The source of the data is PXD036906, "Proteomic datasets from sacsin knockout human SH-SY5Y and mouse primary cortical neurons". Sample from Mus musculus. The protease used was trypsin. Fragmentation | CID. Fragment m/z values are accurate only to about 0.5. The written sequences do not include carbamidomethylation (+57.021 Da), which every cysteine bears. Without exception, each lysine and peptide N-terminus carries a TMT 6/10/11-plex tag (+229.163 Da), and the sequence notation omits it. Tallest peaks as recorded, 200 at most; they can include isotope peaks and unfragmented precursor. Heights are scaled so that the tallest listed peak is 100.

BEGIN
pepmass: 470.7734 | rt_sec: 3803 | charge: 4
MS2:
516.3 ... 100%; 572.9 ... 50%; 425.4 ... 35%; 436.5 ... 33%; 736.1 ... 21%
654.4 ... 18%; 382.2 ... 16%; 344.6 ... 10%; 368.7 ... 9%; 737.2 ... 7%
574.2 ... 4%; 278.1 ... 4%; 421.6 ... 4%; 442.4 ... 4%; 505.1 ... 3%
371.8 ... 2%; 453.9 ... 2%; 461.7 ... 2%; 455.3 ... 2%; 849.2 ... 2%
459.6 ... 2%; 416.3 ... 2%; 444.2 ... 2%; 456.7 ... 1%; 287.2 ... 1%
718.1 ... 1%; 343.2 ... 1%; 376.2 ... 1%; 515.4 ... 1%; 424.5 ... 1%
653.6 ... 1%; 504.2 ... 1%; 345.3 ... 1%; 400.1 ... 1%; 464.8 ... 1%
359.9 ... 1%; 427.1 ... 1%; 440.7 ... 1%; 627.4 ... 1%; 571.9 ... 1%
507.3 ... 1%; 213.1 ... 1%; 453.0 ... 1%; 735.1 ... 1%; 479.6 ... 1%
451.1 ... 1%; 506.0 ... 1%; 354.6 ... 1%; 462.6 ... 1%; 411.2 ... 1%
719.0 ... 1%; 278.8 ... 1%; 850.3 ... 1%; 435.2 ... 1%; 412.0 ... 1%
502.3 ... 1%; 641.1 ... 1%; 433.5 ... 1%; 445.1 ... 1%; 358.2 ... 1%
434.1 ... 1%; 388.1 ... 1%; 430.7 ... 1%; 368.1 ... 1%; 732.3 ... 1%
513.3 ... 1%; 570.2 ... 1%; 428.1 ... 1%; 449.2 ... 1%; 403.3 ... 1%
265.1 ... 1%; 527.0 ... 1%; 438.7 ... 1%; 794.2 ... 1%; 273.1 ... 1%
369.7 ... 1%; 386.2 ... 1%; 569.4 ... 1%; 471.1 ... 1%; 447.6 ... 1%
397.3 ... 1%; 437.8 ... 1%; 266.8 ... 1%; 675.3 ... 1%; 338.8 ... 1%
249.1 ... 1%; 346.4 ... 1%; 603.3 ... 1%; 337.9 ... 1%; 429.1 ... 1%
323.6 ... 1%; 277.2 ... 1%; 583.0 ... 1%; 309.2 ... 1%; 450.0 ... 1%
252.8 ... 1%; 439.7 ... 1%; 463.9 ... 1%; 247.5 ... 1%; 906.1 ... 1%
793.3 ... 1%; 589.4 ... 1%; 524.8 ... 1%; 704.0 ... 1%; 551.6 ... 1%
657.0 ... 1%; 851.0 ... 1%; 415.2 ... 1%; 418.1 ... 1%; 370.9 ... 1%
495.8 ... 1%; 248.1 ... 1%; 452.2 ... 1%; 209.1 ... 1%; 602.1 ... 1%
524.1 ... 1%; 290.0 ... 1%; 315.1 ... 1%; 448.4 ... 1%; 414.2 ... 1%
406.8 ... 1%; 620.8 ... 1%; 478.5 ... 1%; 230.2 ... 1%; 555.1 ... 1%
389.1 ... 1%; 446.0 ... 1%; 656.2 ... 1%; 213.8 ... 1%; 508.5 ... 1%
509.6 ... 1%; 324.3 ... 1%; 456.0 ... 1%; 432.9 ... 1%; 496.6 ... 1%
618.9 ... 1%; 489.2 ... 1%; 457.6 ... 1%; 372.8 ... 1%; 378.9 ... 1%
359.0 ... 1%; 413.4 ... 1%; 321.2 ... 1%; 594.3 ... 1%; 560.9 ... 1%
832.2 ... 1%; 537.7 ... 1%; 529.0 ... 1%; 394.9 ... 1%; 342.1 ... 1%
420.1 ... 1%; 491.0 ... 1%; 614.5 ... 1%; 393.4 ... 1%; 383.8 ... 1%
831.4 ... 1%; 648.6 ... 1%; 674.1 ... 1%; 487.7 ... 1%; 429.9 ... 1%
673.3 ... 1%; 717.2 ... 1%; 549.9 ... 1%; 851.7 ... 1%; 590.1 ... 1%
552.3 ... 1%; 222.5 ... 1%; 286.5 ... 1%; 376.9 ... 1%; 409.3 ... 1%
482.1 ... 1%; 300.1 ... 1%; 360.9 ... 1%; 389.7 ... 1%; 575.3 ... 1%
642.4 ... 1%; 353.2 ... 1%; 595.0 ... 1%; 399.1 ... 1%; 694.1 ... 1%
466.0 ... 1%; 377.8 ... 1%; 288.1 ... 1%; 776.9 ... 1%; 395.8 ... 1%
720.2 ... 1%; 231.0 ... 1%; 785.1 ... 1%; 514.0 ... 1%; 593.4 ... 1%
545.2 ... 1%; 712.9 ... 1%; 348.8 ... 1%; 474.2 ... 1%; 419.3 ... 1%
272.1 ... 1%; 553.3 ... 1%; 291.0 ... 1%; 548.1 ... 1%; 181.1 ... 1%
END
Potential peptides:
1. ITEYLCEPLRK [99%]
Theoretical neutral mass: 1879.0643 Da
Mass error: +0.1 ppm
Intensity explained: 80%
Bond coverage: 5 of 10
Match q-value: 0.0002
Measured neutral mass: 1879.064 Da
Order not shown by the fragments: I1-E3, P8-K11
Marked peaks:
* 344.6 = y6+++
* 368.7 = b4++
* 371.8 = y4++
* 382.2 = y7+++
* 425.4 = b5++
* 436.5 = y5++ or y8+++
* 505.1 = b6++
* 516.3 = y6++
* 572.9 = y7++
* 654.4 = y8++
* 736.1 = b4+
* 737.2 = b4+ iso1
* 849.2 = b5+
* 850.3 = b5+ iso1